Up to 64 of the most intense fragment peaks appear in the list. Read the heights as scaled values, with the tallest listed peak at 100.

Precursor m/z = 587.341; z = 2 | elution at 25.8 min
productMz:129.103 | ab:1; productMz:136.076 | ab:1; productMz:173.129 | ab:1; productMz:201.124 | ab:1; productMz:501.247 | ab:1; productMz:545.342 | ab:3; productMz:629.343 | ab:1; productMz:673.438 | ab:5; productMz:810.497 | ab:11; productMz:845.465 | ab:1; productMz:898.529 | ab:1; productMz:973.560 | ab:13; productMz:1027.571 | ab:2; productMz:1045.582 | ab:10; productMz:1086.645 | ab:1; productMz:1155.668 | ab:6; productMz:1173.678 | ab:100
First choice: SLYHKLREK - 0.99
Molecular formula: C53H88N16O14
Share of listed intensity explained: 89%
Backbone bonds with an ion: 7 of 8
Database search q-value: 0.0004
From protein: Delta(24)-sterol reductase (DHCR24, Q15392)
Residues: 488-496
Protein's organism: Homo sapiens
Measured neutral mass: 1172.667 Da
Identified fragments:
precursor	1173.68
y7	973.56
y6	810.50
y5	673.44
y4	545.34
b8	1027.57
a2	173.13
y8	1086.65
b4	501.25
immonium Y	136.08
b7	898.53
y1-H2O	129.10
b5	629.34
b2	201.12

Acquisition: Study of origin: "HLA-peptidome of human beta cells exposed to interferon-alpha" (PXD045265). The origin of the sample is Homo sapiens. Experimental condition: strain: ECN90 beta-cell line; material: pancreatic beta cells; treatment: interferon-alpha; fraction: even HPLC fractions pool. Enzyme field: none; sample not digested. The data come from Q Exactive HF.